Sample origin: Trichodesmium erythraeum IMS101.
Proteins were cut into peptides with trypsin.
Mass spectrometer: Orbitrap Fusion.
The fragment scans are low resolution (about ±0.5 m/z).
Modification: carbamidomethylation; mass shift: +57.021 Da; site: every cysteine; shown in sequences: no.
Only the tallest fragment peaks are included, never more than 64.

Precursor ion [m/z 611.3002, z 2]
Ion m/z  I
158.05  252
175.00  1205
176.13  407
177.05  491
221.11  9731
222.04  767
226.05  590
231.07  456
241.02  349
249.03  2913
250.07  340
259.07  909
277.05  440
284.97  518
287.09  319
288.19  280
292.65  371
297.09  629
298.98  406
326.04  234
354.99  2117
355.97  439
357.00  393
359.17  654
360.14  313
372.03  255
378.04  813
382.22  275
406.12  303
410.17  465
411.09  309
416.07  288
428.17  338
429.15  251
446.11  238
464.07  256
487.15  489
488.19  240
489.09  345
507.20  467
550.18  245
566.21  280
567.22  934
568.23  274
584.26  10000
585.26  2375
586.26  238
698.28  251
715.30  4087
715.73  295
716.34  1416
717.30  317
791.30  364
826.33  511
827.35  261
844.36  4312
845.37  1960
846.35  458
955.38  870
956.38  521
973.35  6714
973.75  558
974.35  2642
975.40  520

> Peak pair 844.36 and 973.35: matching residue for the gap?
Subtraction gives 128.99, which matches the residue mass of glutamate (E) (129.04).

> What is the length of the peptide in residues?
The peptide is 10 residues long.

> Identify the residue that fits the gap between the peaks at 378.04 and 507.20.
It works out to 129.16, which fits glutamate (E) (residue mass 129.04).

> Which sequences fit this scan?
TFEEMPQAIR
Certainty: firm, 99%

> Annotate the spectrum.
584.26 (y5) | 221.11 (a2) | 973.35 (y8) | 844.36 (y7) | 715.30 (y6) | 249.03 (b2) | 585.26 (y5 13C) | 845.37 (y7 13C) | 175.00 (y1) | 567.22 (y5-NH3) | 955.38 (y8-H2O) | 378.04 (b3) | 359.17 (y3) | 826.33 (y7-H2O) | 507.20 (b4) | 231.07 (b2-H2O) | 489.09 (b4-H2O) | 566.21 (y5-H2O) | 568.23 (y5-NH3 13C) | 158.05 (y1-NH3) | 698.28 (y6-NH3)

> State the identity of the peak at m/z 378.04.
The signal at m/z 378.04 is annotated b3: the first 3 residues (TFE), charge 1+.